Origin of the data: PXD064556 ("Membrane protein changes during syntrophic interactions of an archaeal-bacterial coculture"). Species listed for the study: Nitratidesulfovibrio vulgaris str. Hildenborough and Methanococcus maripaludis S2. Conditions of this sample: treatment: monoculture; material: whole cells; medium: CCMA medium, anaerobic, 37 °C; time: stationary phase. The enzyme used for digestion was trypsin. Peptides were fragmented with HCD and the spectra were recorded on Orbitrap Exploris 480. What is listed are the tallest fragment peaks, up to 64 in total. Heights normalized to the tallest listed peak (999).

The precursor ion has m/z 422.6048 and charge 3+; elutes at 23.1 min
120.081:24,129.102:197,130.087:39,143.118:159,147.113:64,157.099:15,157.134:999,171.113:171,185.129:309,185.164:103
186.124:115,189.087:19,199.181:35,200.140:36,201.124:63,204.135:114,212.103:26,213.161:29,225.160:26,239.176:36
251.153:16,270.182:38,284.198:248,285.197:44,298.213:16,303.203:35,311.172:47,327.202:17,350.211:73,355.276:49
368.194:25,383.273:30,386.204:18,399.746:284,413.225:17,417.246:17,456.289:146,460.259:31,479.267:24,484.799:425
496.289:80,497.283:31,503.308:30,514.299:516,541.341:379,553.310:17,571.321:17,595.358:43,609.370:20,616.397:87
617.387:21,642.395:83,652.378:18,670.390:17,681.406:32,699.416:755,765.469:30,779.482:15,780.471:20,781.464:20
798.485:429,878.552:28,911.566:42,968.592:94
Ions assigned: y1 +K 147.11, y2 +G 204.14, y3 +V 303.20, y4 +N 417.25, y5 +P 514.30, y6 +K 642.40, y7 +G 699.42, y7(2+) 350.21, y8 +V 798.49, y8(2+) 399.75, y9 +L 911.57, y9(2+) 456.29, y10 +G 968.59, y10(2+) 484.80, y11(2+) +L 541.34, b2 +AI 185.13, b3 +L 298.21, y1-18 129.10, y1-17 130.09, y2-18 186.12, y8-17 781.46, a2 157.13, int. LG-28 143.12, int. VG 157.10, int. LG 171.11, int. LV-28 185.16, int. PN 212.10, int. LV 213.16, int. GLV 270.18, int. ILG 284.20, int. PNV 311.17, int. GLVG 327.20, int. PNVG 368.19
Peptide: AILGLVGKPNVGK (0.99)
Mass error: +4.6 ppm; Explained intensity: 86%; Bond coverage: 11 of 12; Organism: Methanococcus maripaludis; Measured neutral mass: 1264.793 Da